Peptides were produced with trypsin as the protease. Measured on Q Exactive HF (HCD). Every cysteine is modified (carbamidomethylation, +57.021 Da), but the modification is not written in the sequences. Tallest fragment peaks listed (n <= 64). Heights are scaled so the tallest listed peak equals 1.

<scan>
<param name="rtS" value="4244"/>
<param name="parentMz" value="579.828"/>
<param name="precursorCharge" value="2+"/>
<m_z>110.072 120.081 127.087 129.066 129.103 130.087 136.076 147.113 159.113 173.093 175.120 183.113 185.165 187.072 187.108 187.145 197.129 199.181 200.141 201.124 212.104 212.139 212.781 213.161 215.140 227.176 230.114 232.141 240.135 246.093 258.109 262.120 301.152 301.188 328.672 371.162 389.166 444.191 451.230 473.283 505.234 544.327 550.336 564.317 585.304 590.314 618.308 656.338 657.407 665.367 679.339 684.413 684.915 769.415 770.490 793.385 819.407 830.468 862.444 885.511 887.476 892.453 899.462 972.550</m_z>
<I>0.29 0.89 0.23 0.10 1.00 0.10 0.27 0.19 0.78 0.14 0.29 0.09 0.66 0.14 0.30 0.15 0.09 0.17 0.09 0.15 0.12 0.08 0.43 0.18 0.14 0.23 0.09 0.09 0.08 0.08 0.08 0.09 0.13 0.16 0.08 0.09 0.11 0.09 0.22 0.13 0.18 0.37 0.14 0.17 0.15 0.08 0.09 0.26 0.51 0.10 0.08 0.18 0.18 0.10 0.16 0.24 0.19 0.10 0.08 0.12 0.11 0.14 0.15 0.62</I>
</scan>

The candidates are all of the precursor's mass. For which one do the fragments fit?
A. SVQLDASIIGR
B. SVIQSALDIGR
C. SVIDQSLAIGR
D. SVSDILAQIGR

D. Series b and y, matched ions: 4 for A, 4 for B, 4 for C and 10 for D.

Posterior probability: 99%
Peaks accounted for:
159.113: a2
175.120: y1
187.108: b2
232.141: y2
371.162: b4-H2O
389.166: b4
473.283: y4
544.327: y5
657.407: y6
770.490: y7
885.511: y8
972.550: y9